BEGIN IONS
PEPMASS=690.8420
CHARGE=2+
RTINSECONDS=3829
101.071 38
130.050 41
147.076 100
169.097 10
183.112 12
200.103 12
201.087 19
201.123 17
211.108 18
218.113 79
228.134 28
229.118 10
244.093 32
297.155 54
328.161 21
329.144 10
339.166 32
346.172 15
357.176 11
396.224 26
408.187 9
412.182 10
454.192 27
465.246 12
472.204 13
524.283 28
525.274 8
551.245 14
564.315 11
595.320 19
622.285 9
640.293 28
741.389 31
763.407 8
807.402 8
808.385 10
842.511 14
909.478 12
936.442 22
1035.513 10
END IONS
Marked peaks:
m/z 147.076: y1
m/z 218.113: y2
m/z 346.172: y3
m/z 741.389: y7
m/z 909.478: y9
m/z 229.118: b2
m/z 357.176: b3
m/z 472.204: b4
m/z 640.293: b6
m/z 808.385: b8
m/z 936.442: b9
m/z 1035.513: b10
m/z 130.050: y1-NH3
m/z 200.103: y2-H2O
m/z 201.087: y2-NH3
m/z 328.161: y3-H2O
m/z 329.144: y3-NH3
m/z 211.108: b2-H2O
m/z 339.166: b3-H2O
m/z 454.192: b4-H2O
m/z 551.245: b5-H2O
m/z 622.285: b6-H2O
m/z 201.123: a2
m/z 169.097: int. PA
m/z 228.134: int. VQ
m/z 244.093: int. QD
m/z 297.155: int. PAQ
m/z 396.224: int. PAQV
m/z 412.182: int. QDPA
m/z 465.246: int. PAPAQ
m/z 524.283: int. PAQVQ
m/z 564.315: int. PAPAQV
m/z 595.320: int. PAQVQA
m/z 101.071: Imm-Q
Sequence: EVQDPAPAQVQAQ (confident, 99%)
Formula: C58H93N17O22 | Theoretical neutral mass: 1379.6681 Da | Precursor error: +1.0 ppm | Source protein: Isoform 4 of Large ribosomal subunit protein mL43 (MRPL43, Q8N983-4) | Residues: 147-159 | Taxon: Homo sapiens

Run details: Species in the dataset: Homo sapiens and Mus musculus. Proteins were subjected to digestion with trypsin. The peptides were measured on Q Exactive.